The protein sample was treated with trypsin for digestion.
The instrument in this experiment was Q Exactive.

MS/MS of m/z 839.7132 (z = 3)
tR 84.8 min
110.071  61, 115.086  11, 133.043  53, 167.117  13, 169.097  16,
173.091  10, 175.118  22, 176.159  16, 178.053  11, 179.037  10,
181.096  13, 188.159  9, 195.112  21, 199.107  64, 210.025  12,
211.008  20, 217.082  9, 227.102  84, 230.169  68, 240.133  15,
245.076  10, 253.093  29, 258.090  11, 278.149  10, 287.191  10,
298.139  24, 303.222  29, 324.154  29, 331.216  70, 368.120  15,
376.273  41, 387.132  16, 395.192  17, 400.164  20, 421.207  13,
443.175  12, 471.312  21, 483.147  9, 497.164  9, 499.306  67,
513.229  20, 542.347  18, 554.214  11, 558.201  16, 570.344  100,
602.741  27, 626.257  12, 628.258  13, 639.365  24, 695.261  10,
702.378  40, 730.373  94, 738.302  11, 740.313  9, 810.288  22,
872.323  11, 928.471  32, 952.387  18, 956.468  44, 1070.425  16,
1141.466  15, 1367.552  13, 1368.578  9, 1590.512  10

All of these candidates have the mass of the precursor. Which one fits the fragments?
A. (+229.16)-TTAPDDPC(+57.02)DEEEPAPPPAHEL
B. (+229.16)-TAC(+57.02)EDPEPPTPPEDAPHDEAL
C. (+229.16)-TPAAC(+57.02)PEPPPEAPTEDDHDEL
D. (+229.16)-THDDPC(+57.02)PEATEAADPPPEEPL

Which one? C, (+229.16)-TPAAC(+57.02)PEPPPEAPTEDDHDEL. Matches (b and y ions) = 2 for A, 1 for B, 11 for C and 1 for D.

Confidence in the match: secure, 99%
Identified fragments: 513.229 (y4); 628.258 (y5 +D); 872.323 (y7 +ED); 1070.425 (y9 +PT); 1141.466 (y10 +A); 1367.552 (y12 +PE); 331.216 (b1 +(+229.16)-T); 499.306 (b3 +PA); 570.344 (b4 +A); 730.373 (b5 +C(+57.02)); 956.468 (b7 +PE); 303.222 (a1); 471.312 (a3); 542.347 (a4); 702.378 (a5); 928.471 (a7); 240.133 (internal PAA); 298.139 (internal PEA); 324.154 (internal PEP); 368.120 (internal DDH); 387.132 (internal C(+57.02)PE); 395.192 (internal PPEA); 400.164 (internal PAAC(+57.02)); 421.207 (internal PEPP); 443.175 (internal PTED); 483.147 (internal DDHD); 497.164 (internal EDDH); 558.201 (internal PTEDD); 626.257 (internal PAAC(+57.02)PE); 695.261 (internal PTEDDH); 110.071 (immonium H); 133.043 (immonium C(cam)); 230.169 (tag ion)